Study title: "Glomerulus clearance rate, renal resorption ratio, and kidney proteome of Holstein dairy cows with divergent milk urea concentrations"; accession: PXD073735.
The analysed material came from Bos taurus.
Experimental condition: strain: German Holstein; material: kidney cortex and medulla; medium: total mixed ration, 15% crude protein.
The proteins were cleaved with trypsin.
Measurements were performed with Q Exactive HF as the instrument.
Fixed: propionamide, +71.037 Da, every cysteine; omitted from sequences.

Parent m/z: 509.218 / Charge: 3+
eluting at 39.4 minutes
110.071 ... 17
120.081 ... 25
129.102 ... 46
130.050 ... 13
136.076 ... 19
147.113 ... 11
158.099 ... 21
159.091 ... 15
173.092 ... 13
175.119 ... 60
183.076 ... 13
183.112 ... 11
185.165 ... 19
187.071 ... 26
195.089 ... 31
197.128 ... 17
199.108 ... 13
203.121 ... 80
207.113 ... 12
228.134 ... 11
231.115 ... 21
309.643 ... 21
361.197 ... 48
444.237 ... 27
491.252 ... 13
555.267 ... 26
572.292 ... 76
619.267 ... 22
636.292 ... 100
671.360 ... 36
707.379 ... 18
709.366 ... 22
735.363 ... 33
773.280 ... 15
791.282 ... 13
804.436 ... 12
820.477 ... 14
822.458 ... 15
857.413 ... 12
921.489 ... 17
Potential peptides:
  MVDDGSGEVQM(+15.99)WR, probability 0.90
Monoisotopic mass: 1524.6337 Da; Intensity explained: 53%; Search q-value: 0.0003; Protein: Villin-1 (VIL1, Q3SZP7); Organism: Bos taurus; Neutral mass: 1524.632 Da; Stretches of unproven order: M1-V2, D3-E8, Q10-M11
Peak assignments:
175.12 y1
361.20 y2
636.29 y4
735.36 y5
231.12 b2
791.28 b8
444.24 y3-64
572.29 y4-64
619.27 y4-17
671.36 y5-64
773.28 b8-18
203.12 a2
159.09 W immonium